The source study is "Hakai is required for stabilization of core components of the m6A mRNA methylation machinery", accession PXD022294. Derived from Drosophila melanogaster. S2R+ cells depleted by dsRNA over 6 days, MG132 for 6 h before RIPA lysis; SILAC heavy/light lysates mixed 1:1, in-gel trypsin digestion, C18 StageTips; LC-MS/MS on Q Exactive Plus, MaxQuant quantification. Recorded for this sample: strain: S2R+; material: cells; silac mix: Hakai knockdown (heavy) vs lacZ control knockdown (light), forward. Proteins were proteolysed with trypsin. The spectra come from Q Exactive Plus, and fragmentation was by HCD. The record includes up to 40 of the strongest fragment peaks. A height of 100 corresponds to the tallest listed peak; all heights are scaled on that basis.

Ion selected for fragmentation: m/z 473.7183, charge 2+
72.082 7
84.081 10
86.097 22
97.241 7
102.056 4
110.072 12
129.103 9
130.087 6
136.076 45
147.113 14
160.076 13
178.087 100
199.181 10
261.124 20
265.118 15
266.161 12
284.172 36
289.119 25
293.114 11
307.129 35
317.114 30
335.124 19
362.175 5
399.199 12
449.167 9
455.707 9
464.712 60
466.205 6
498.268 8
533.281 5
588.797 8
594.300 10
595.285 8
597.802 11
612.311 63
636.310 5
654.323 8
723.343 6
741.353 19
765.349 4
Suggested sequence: (ac)-YENVDHK - 80%
Observed mass: 945.422 Da
Peak annotations:
m/z 147.113: y1+
m/z 284.172: y2+
m/z 399.199: y3+
m/z 498.268: y4+
m/z 612.311: y5+
m/z 741.353: y6+
m/z 335.124: b2+
m/z 449.167: b3+
m/z 129.103: y1-H2O+
m/z 130.087: y1-NH3+
m/z 266.161: y2-H2O+
m/z 594.300: y5-H2O+
m/z 595.285: y5-NH3+
m/z 723.343: y6-H2O+
m/z 362.175: y6-H2O++
m/z 317.114: b2-H2O+
m/z 178.087: a1+
m/z 307.129: a2+
m/z 464.712: precursor-H2O++
m/z 466.205: int(NVDH)
m/z 72.082: Imm-V
m/z 84.081: Imm-K-NH3
m/z 102.056: Imm-E
m/z 110.072: Imm-H
m/z 136.076: Imm-Y